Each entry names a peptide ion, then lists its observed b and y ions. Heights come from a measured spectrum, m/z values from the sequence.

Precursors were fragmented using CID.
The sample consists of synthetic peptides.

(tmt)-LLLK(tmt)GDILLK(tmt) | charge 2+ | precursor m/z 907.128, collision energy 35
376.276 : 100 <y1>
715.528 : 100 <y4>
1098.729 : 100 <b6>
887.576 : 76 <y6>
736.005 : 56 <y9²⁺>
830.555 : 52 <y5>
489.360 : 44 <y2>
1437.981 : 44 <b9>
662.952 : 32 <b8²⁺>
1324.897 : 32 <b8>
549.868 : 28 <b6²⁺>
1244.834 : 28 <y7>
719.494 : 24 <b9²⁺>
926.680 : 24 <b4>
602.444 : 20 <y3>
1471.002 : 20 <y9>
456.338 : 16 <b2>
679.463 : 16 <y8²⁺>
1211.813 : 16 <b7>
569.422 : 12 <b3>
606.410 : 12 <b7²⁺>
983.702 : 12 <b5>
1357.918 : 12 <y8>
343.254 : 8 <b1>
622.921 : 8 <y7²⁺>

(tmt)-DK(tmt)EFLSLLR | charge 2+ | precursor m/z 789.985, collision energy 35
617.890 : 100 <y8²⁺>
702.929 : 21 <b8²⁺>
646.387 : 19 <b7²⁺>
748.472 : 14 <y6>
1404.850 : 11 <b8>
831.498 : 9 <b3>
589.845 : 8 <b6²⁺>
345.197 : 6 <b1>
1234.772 : 5 <y8>
546.329 : 4 <b5²⁺>
1091.650 : 4 <b5>
1178.682 : 4 <b6>
1291.766 : 4 <b7>
488.319 : 3 <y4>
978.566 : 3 <b4>
601.403 : 2 <y5>
877.514 : 2 <y7>
401.287 : 1 <y3>
489.787 : 1 <b4²⁺>

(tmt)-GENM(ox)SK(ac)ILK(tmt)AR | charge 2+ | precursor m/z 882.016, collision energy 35
716.498 : 100 <y4>
829.582 : 85 <y5>
794.960 : 78 <b10²⁺>
674.403 : 76 <y9²⁺>
416.234 : 74 <b2>
759.442 : 73 <b9²⁺>
603.414 : 68 <y3>
677.313 : 63 <b4>
1086.720 : 49 <y7>
530.277 : 45 <b3>
1347.798 : 44 <y9>
1588.913 : 38 <b10>
764.345 : 32 <b5>
1047.534 : 32 <b7>
999.688 : 30 <y6>
934.450 : 26 <b6>
1160.618 : 25 <b8>
1517.876 : 18 <b9>
543.863 : 17 <y7²⁺>
1233.755 : 13 <y8>
738.924 : 12 <y10²⁺>
287.192 : 8 <b1>
467.729 : 7 <b6²⁺>
415.295 : 6 <y5²⁺>
500.347 : 6 <y6²⁺>
1476.841 : 5 <y10>
617.381 : 4 <y8²⁺>
246.156 : 2 <y2>

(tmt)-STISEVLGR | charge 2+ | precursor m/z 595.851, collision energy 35
747.409 : 100 <b5>
444.293 : 72 <y4>
846.477 : 70 <b6>
959.561 : 38 <b7>
573.336 : 35 <y5>
874.499 : 29 <y8>
531.334 : 23 <b3>
660.367 : 23 <y6>
773.452 : 22 <y7>
1016.583 : 22 <b8>
317.202 : 15 <b1>
418.250 : 13 <b2>
618.366 : 10 <b4>
175.119 : 6 <y1>
345.224 : 6 <y3>
232.140 : 3 <y2>
287.171 : 1 <y5²⁺>
387.229 : 1 <y7²⁺>

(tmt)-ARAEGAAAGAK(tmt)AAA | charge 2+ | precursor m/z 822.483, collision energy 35
742.441 : 100 <b12²⁺>
777.959 : 83 <b13²⁺>
706.922 : 82 <b11²⁺>
657.388 : 27 <b4>
987.578 : 22 <y10>
785.447 : 6 <b6>
457.308 : 5 <b2>
672.383 : 5 <y13²⁺>
859.520 : 5 <y8>
930.557 : 4 <y9>
1116.621 : 4 <y11>
1187.658 : 4 <y12>
528.346 : 3 <b3>
714.410 : 3 <b5>
788.483 : 3 <y7>
660.424 : 2 <y5>
717.446 : 2 <y6>
301.207 : 1 <b1>
465.782 : 1 <y9²⁺>

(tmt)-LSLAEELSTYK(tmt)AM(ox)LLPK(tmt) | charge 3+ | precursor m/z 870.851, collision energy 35
473.328 : 100 <y2>
1069.613 : 73 <b15²⁺>
847.492 : 53 <b11²⁺>
1013.071 : 49 <b14²⁺>
883.011 : 42 <b12²⁺>
956.529 : 27 <b13²⁺>
743.450 : 22 <b5>
586.413 : 20 <y3>
813.489 : 18 <y10²⁺>
376.276 : 16 <y1>
543.370 : 13 <b3>
614.407 : 13 <b4>
699.497 : 13 <y4>
985.577 : 13 <b7>
999.073 : 13 <y13²⁺>
343.254 : 11 <b1>
430.286 : 11 <b2>
934.552 : 11 <y12²⁺>
769.973 : 9 <y9²⁺>
846.532 : 9 <y5>
917.569 : 9 <y6>
1072.609 : 9 <b8>
1134.650 : 9 <y16²⁺>
637.917 : 7 <y7²⁺>
719.449 : 7 <y8²⁺>
872.493 : 7 <b6>
1034.592 : 7 <y14²⁺>
1091.134 : 7 <y15²⁺>
1118.139 : 4 <b16²⁺>
1173.656 : 4 <b9>
459.288 : 2 <y6²⁺>
1274.827 : 2 <y7>
1336.720 : 2 <b10>